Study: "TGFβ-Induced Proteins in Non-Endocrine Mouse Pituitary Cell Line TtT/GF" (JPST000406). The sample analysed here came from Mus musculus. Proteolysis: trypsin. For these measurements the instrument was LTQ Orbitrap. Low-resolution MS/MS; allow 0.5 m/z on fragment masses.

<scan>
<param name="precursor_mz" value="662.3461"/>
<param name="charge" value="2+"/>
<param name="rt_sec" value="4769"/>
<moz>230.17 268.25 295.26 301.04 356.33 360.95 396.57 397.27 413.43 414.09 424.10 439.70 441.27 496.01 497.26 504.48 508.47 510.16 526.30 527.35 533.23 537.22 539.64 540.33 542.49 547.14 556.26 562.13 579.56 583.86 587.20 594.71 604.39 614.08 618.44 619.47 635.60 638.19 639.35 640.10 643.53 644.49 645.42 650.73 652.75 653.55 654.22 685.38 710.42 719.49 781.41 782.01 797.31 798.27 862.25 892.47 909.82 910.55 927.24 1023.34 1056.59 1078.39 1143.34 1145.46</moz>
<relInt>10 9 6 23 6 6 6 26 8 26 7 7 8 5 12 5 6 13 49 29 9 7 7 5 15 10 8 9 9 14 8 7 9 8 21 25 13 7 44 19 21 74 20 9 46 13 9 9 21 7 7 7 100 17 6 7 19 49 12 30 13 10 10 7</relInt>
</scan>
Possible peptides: {"DNALLSAIEESR[+6.0201]": "99%"}
Chemical formula: C48[13C]6H92N16O22 | Monoisotopic mass: 1322.6773 Da | Explained intensity: 42% | Bonds covered: 9 of 11 | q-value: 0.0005 | Taxon: Mus musculus | Precursor neutral mass: 1322.678 Da | Order not fixed by the main ion series: D1-N2, S11-R12
Ion assignments: 797.31 y7, 526.30 y4, 910.55 y8, 639.35 y5, 527.35 b5, 414.09 b4, 397.27 y3, 301.04 b3, 710.42 y6, 798.27 y7 iso1, 1056.59 b10, 230.17 b2, 685.38 b7, 268.25 y2, 892.47 y8-H2O, 781.41 b8-NH3